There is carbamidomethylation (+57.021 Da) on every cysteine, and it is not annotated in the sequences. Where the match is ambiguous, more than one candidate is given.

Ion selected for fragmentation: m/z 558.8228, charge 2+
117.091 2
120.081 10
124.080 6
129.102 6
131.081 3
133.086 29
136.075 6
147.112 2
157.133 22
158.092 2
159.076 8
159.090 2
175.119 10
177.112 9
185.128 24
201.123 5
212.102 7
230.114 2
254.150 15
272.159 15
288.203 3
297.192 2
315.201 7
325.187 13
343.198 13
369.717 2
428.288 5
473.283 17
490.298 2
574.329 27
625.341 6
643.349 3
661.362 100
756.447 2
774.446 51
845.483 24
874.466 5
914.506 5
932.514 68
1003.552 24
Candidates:
1. IASALSTGQIR - 0.99
PTMs: none
Protein: CMP-N-acetylneuraminate-beta-galactosamide-alpha-2,3-sialyltransferase 2 (ST3GAL2, Q16842)
Protein positions: 227-237
Protein's organism: Homo sapiens
Peak assignments: 661.362 [y6] | 932.514 [y9] | 774.446 [y7] | 574.329 [y5] | 1003.552 [y10] | 185.128 [b2] | 845.483 [y8] | 157.133 [a2] | 473.283 [y4] | 254.150 [b3-H2O] | 272.159 [b3] | 325.187 [b4-H2O] | 343.198 [b4] | 175.119 [y1] | 159.076 [int AS] | 315.201 [a4] | 212.102 [int ASA-H2O] | 914.506 [y9-H2O] | 201.123 [int LS] | 288.203 [y2] | 643.349 [y6-H2O] | 131.081 [int AS-CO] | 230.114 [int ASA] | 158.092 [y1-NH3]

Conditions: Sample organism: Homo sapiens. Dissociation method: HCD.